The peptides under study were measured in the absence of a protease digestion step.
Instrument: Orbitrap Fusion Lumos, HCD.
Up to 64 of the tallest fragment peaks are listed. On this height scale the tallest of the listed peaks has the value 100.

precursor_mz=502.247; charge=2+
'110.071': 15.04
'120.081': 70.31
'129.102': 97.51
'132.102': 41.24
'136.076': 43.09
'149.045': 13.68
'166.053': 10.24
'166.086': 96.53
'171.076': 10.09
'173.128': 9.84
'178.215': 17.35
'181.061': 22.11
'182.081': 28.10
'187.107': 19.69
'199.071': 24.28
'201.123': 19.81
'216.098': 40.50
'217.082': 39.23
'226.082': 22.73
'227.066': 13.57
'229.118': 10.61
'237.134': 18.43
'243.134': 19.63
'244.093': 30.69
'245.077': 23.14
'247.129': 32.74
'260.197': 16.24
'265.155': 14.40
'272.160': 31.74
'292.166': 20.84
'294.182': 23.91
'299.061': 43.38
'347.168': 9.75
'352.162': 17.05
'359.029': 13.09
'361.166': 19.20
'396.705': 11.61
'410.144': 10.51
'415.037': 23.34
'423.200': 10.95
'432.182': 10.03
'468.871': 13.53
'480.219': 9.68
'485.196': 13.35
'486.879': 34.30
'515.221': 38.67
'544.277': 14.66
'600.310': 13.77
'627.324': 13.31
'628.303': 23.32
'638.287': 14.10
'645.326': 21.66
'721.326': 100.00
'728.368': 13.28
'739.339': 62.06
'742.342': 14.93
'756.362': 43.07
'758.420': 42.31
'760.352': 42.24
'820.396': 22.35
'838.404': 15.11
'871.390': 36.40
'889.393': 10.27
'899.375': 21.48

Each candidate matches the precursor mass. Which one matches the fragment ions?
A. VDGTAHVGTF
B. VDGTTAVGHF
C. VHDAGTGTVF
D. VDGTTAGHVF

Answer: C
Count of matched b and y ions: 2 for A, 2 for B, 9 for C and 4 for D.

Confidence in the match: 0.99
Assigned peaks: 110.071: H immonium, 120.081: F immonium, 166.086: y1, 216.098: GTG internal, 237.134: b2, 244.093: DAG internal, 265.155: y2, 352.162: b3, 361.166: b8-H2O^2+, 423.200: b4, 480.219: b5, 638.287: b7, 721.326: b8-H2O, 739.339: b8, 820.396: b9-H2O, 838.404: b9